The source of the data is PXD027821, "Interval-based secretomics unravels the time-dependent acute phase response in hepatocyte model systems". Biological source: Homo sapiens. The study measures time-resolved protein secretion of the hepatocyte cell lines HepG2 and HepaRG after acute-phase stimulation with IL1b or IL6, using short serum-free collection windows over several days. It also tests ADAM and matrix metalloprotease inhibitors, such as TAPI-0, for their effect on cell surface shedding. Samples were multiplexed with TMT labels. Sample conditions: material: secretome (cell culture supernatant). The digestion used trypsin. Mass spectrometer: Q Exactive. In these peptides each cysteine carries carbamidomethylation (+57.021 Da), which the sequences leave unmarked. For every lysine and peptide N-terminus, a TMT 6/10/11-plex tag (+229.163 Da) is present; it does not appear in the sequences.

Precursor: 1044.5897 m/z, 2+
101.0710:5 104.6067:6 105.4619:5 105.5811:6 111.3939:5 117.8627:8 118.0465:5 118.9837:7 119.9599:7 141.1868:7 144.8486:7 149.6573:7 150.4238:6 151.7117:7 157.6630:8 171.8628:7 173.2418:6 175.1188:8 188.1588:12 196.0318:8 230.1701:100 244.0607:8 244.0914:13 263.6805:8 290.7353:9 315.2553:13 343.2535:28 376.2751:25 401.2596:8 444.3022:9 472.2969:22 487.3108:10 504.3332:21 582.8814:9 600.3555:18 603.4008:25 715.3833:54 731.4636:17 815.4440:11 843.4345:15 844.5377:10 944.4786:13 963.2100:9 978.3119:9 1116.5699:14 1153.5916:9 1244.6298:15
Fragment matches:
immonium Q	101.07
tag ion	230.17
internal-QD	244.09
a1	315.26
b1	343.25
y1	376.28
a2	444.30
b2	472.30
y2-NH3	487.31
y2	504.33
b3	600.36
y3	603.40
b4	715.38
y4	731.46
a5	815.44
b5	843.43
y5	844.54
b6	944.48
b8	1116.57
b9	1244.63
Leading candidate: LEQDQTTAQLQVQK (0.99)
Mods: only the fixed ones
Formula: C84[13C]8H156N22[15N]2O30
Calculated mass: 2087.1628 Da
Precursor mass error: +1.0 ppm
Explained intensity: 68%
Backbone bonds with an ion: 12 of 13
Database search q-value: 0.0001
Observed mass: 2087.165 Da